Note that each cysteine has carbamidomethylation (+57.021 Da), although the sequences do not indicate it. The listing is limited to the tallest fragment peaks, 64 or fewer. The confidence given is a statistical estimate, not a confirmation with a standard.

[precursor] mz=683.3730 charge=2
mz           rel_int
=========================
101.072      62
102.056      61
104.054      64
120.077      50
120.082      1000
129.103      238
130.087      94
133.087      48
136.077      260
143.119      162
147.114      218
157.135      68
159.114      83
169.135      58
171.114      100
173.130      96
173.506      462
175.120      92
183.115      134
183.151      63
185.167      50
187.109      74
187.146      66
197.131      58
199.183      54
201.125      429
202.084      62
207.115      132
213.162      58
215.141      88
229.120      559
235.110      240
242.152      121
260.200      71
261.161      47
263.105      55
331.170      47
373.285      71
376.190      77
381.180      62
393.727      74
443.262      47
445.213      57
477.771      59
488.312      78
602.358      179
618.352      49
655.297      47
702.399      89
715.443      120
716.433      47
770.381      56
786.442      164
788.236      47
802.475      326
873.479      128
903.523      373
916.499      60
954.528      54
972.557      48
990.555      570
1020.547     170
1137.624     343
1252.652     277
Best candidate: IDFSTSLNDLLK
Match probability: 99%
Precursor mass error: +9.3 ppm | Intensity explained: 60% | Bond coverage: 11 of 11 | Organism: Saccharomyces cerevisiae | Precursor neutral mass: 1364.731 Da
Interpreted peaks: imm. F = 120.082, y9 = 990.555, b2 = 229.120, a2 = 201.125, y8 = 903.523, y10 = 1137.624, y7 = 802.475, y11 = 1252.652, int(FS) = 235.110, y1-H2O = 129.103, y1 = 147.114, y5 = 602.358, int(FS-CO) = 207.115, y6 = 715.443, y1-NH3 = 130.087, y4 = 488.312, b3 = 376.190, y2 = 260.200, y3 = 373.285, b4-H2O = 445.213, int(DF) = 263.105, y8-H2O(2+) = 443.262

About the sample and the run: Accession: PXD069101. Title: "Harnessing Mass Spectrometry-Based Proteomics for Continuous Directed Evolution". The sample material stems from Saccharomyces cerevisiae. Freeze-dried yeast cells lysed in SDS buffer with heat and sonication, SP3 trypsin digestion; nanoflow C18 reversed-phase LC (26 min gradient) on Orbitrap Fusion, DDA, label-free (MaxQuant LFQ). Experimental condition: method: nano C18 LC, Orbitrap Fusion DDA, label-free. Proteins were cut into peptides with trypsin. MS2 fragmentation method: HCD.